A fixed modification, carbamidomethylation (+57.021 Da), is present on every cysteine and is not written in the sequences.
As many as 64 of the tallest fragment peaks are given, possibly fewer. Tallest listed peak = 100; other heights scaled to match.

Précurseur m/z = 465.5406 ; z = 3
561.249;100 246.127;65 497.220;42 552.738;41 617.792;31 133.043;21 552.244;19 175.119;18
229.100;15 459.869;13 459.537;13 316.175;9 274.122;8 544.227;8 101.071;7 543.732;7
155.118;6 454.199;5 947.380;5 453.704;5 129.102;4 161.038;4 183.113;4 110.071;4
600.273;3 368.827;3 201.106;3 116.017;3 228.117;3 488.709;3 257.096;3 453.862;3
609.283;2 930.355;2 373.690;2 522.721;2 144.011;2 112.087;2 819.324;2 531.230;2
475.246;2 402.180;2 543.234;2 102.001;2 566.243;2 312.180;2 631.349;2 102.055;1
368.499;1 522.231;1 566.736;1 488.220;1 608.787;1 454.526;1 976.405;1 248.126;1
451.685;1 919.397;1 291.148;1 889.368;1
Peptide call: CLQSCDRYHR (99%)
PTMs: only the fixed ones | Elemental formula: C55H87N21O18S2 | Calculated mass: 1393.5979 Da | Neutral mass: 1393.600 Da | Cleavage: one end was not made by the enzyme | Order taken from the database: none
Marked peaks: [(101.071, "imm Q"), (110.071, "imm H"), (112.087, "imm R-NH3"), (133.043, "a1"), (175.119, "y1"), (246.127, "a2"), (274.122, "b2"), (312.180, "y2"), (316.175, "y4++"), (373.690, "y5++"), (402.180, "b3"), (451.685, "b7-H2O++"), (453.704, "y6++"), (459.537, "parent-H2O+++"), (459.869, "parent-NH3+++"), (475.246, "y3"), (488.220, "y7-H2O++"), (488.709, "y7-NH3++"), (497.220, "y7++"), (552.244, "y8-H2O++"), (552.738, "y8-NH3++"), (561.249, "y8++"), (608.787, "y9-H2O++"), (609.283, "y9-NH3++"), (617.792, "y9++"), (631.349, "y4"), (889.368, "y6-NH3"), (976.405, "y7-NH3")]

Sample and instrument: Recorded for this sample: material: tempeh; extract: SDS lysate, S-Trap tryptic peptides. Digestion protease: trypsin. The mass spectrometer used was Orbitrap Exploris 480, with HCD as the fragmentation method.